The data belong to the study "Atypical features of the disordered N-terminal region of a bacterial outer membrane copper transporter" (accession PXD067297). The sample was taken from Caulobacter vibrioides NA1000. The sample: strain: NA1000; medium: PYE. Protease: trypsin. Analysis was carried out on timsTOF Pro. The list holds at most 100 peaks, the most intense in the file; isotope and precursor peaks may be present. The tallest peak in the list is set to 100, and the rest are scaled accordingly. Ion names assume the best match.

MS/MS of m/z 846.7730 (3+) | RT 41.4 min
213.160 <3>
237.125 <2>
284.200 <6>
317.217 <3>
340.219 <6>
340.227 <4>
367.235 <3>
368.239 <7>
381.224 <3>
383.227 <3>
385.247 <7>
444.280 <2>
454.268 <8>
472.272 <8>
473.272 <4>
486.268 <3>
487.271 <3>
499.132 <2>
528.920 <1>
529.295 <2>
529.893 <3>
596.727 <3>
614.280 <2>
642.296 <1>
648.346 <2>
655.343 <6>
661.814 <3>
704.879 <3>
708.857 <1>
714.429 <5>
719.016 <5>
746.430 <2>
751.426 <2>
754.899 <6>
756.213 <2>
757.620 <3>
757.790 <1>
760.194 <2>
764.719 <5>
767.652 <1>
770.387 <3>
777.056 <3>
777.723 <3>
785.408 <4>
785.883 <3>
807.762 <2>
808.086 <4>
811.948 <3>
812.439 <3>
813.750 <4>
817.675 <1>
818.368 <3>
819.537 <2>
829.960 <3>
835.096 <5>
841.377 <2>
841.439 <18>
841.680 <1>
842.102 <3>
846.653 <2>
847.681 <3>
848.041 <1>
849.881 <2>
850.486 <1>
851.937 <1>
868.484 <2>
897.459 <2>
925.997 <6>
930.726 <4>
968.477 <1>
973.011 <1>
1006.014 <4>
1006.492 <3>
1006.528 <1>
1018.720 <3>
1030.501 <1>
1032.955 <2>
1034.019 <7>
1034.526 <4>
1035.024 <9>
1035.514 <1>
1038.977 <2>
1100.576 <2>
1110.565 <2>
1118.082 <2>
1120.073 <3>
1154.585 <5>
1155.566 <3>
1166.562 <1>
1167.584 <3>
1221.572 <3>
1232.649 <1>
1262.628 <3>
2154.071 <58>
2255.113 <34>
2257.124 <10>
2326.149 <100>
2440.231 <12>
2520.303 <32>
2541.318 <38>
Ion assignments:
317.217: y3+
746.430: y7+
486.268: y9++
1100.576: y10+
754.899: y14++
1034.019: y19++
2154.071: y20+
2255.113: y21+
2326.149: y22+
813.750: y23+++
213.160: b2+
284.200: b3+
385.247: b4+
472.272: b5+
529.295: b6+
1154.585: y11-NH3+
367.235: b4-H2O+
454.268: b5-H2O+
444.280: a5+
473.272: b5+ M+1
1034.526: y19++ M+1
1035.024: y19++ M+2
Top candidate: VLATSGC[+57.0215]DLLTVHAEPQVMQAAVK
Confidence: fairly confident, 90%
Calculated mass: 2537.2982 Da
Cleavages seen: 11 of 23
From protein: Orotidine 5'-phosphate decarboxylase (pyrF, B8GXJ5)
Protein positions: 77-100
Taxon: Caulobacter vibrioides
Neutral mass: 2537.297 Da